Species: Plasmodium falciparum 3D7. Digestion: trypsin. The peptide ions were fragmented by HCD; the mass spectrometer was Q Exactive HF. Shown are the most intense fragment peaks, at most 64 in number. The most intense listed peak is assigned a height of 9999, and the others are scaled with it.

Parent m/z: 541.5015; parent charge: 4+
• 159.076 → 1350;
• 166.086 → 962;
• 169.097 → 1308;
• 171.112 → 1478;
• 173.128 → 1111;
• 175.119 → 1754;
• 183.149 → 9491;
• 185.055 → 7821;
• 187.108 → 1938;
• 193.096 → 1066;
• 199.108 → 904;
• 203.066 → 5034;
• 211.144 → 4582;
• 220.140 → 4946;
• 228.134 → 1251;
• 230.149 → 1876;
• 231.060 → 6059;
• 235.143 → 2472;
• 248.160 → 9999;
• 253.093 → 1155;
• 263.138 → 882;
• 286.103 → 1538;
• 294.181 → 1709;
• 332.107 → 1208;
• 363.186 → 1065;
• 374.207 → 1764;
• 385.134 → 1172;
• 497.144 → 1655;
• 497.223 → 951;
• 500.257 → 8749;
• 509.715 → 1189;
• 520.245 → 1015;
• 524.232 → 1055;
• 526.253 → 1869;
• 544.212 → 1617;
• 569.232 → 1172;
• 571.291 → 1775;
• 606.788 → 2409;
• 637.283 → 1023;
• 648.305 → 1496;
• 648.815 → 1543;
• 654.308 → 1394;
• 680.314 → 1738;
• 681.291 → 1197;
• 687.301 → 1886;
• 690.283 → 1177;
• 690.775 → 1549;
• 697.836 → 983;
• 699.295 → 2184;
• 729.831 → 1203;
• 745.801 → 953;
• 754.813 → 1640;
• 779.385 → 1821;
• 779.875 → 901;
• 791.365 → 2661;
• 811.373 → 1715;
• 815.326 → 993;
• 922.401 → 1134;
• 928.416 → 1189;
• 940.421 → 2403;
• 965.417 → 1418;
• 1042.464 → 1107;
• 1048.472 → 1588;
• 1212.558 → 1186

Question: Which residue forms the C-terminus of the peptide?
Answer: Lysine, i.e. K.

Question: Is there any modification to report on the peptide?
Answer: Yes. To be listed: oxidation on M8.

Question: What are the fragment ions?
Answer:
- 248.160: y(2)
- 363.186: y(3)
- 526.253: y(4)
- 654.308: y(5)
- 791.365: y(6)
- 928.416: y(7)
- 1042.464: y(8)
- 1212.558: y(10)
- 606.788: y(10) 2+
- 680.314: y(11) 2+
- 729.831: y(12) 2+
- 811.373: y(13) 2+
- 231.060: b(2)
- 332.107: b(3)
- 230.149: y(2)-H2O
- 637.283: y(5)-NH3
- 648.305: y(11)-CH4SO 2+
- 697.836: y(12)-CH4SO 2+
- 524.232: b(5)-H2O
- 687.301: b(6)-H2O
- 203.066: a(2)
- 374.207: int PIY
- 544.212: int HQYD

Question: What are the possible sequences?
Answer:
1. DDTPIYVM(ox)GINHHQYDTK (confidence 0.99)

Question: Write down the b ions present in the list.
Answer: b2 and b3.

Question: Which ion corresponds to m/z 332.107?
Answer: At m/z 332.107 the ion is b(3), which denotes the first 3 residues (DDT), charge 1+.